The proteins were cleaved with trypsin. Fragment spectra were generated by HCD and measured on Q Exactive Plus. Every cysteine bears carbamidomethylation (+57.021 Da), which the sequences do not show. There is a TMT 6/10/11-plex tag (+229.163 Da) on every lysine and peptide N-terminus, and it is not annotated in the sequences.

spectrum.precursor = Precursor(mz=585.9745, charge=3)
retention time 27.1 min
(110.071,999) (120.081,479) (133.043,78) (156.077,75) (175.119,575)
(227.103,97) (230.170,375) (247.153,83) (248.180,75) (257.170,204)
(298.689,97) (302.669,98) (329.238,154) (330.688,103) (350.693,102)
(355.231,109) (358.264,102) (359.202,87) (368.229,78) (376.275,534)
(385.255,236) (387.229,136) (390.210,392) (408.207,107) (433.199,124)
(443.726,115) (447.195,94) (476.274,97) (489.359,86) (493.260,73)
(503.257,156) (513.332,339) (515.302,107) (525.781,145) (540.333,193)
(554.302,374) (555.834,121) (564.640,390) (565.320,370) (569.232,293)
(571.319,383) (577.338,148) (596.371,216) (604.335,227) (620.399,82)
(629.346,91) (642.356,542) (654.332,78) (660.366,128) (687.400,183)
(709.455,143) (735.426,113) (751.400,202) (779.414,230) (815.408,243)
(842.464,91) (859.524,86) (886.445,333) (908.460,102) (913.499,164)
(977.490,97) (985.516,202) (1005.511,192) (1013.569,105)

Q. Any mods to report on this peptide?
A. Yes, specifically oxidation on M1.

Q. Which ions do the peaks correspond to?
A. 175.119 -> y(1) +R | 385.255 -> y(3) +PL | 571.319 -> y(5) +GE | 642.356 -> y(6) +A | 779.414 -> y(7) +H | 390.210 -> y(7)^2 | 908.460 -> y(8) +E | 1005.511 -> y(9) +P | 503.257 -> y(9)^2 | 476.274 -> b(2) +M[Oxidation]V | 604.335 -> b(3) +Q | 751.400 -> b(4) +F | 977.490 -> b(6) +PE | 368.229 -> y(3)-NH3 | 540.333 -> b(3)-CH4SO | 687.400 -> b(4)-CH4SO | 913.499 -> b(6)-CH4SO | 564.640 -> precursor-CH4SO^3 | 227.103 -> PE internal | 110.071 -> Imm-H | 120.081 -> Imm-F | 230.170 -> whole tag

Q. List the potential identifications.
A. M[Oxidation]VQFPEHAGEPLR (98%)

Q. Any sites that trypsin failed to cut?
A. Zero.